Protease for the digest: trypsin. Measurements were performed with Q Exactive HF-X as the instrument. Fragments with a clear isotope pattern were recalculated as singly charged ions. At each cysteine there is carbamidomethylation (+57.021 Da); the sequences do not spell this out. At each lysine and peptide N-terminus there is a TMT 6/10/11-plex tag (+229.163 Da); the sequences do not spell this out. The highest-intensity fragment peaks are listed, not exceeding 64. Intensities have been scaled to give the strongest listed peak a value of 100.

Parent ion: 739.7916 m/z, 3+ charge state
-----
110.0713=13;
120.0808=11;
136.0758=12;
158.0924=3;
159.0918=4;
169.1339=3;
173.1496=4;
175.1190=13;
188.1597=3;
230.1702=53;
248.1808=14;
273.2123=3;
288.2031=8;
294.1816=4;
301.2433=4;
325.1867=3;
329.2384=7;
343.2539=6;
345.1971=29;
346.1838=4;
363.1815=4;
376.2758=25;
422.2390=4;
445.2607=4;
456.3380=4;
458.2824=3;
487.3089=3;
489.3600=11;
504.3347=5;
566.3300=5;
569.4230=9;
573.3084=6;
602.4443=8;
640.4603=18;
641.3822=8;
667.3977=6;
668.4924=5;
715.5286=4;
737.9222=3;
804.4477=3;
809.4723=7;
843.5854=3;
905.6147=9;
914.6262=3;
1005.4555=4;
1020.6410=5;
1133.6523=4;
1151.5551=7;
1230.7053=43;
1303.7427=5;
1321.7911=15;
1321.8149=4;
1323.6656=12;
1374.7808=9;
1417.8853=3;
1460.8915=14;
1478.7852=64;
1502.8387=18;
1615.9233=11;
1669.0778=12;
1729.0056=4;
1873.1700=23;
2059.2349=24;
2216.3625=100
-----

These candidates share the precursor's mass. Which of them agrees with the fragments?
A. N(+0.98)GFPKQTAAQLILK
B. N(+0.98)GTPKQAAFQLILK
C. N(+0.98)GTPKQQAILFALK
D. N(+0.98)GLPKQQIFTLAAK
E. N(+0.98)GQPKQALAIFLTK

A, i.e. N(+0.98)GFPKQTAAQLILK.

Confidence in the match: 0.99
Fragment matches:
- imm. F, 120.08
- whole tag, 230.17
- b(1), 345.20
- y(1), 376.28
- y(2), 489.36
- b(6)++, 566.33
- y(3), 602.44
- y(4), 715.53
- y(5), 843.59
- y(6), 914.63
- b(8), 1303.74
- b(9), 1374.78
- b(10), 1502.84
- b(11), 1615.92
- y(11), 1669.08
- b(12), 1729.01
- y(13), 1873.17